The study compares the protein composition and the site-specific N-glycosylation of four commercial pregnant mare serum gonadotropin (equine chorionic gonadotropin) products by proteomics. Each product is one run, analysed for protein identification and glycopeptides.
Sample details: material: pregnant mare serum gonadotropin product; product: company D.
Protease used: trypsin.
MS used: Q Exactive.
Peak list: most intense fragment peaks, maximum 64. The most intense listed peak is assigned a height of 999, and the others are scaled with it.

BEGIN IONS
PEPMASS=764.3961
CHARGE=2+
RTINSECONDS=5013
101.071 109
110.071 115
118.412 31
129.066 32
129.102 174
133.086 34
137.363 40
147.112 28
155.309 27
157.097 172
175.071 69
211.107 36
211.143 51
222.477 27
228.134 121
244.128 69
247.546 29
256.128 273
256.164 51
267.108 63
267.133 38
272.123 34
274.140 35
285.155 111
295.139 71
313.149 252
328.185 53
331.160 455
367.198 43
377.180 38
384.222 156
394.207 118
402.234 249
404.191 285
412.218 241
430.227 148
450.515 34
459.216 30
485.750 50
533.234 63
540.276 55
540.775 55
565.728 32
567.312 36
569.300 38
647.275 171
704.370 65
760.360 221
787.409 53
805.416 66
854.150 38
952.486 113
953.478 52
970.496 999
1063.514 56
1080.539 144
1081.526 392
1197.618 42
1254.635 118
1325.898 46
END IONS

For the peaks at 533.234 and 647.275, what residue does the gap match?
Difference 114.041, in line with asparagine (N) (residue mass 114.043).

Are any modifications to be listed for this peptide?
Modifications to report: none.

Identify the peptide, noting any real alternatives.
{"SSVGVQPILNEHTF": "99%"}

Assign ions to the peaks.
| m/z | ion |
|---|---|
| 970.50 | y8+ |
| 331.16 | b4+ |
| 1081.53 | y9-NH3+ |
| 404.19 | y3+ |
| 256.13 | b3-H2O+ |
| 313.15 | b4-H2O+ |
| 402.23 | a5+ |
| 412.22 | b5-H2O+ |
| 760.36 | y6+ |
| 129.10 | VG-CO internal |
| 157.10 | VG internal |
| 647.28 | y5+ |
| 384.22 | VGVQ internal |
| 430.23 | b5+ |
| 1080.54 | y9-H2O+ |
| 228.13 | VQ internal |
| 1254.64 | y11+ |
| 110.07 | Imm-H |
| 952.49 | y8-H2O+ |
| 285.16 | GVQ internal |
| 101.07 | Imm-Q |
| 175.07 | b2+ |
| 244.13 | SVG internal |
| 704.37 | PILNEH internal |
| 267.11 | EH internal |
| 533.23 | y4+ |
| 540.78 | y9-H2O++ |
| 540.28 | b6-H2O+ |
| 953.48 | y8-NH3+ |
| 211.14 | PI internal |
| 256.16 | VGV internal |
| 485.75 | y8++ |
| 1197.62 | y10+ |
| 267.13 | y2+ |
| 567.31 | PILNE internal |
| 274.14 | b3+ |

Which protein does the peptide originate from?
Haptoglobin (LOC100067869, F6XWM5), residues 286 to 299.

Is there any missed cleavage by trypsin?
No.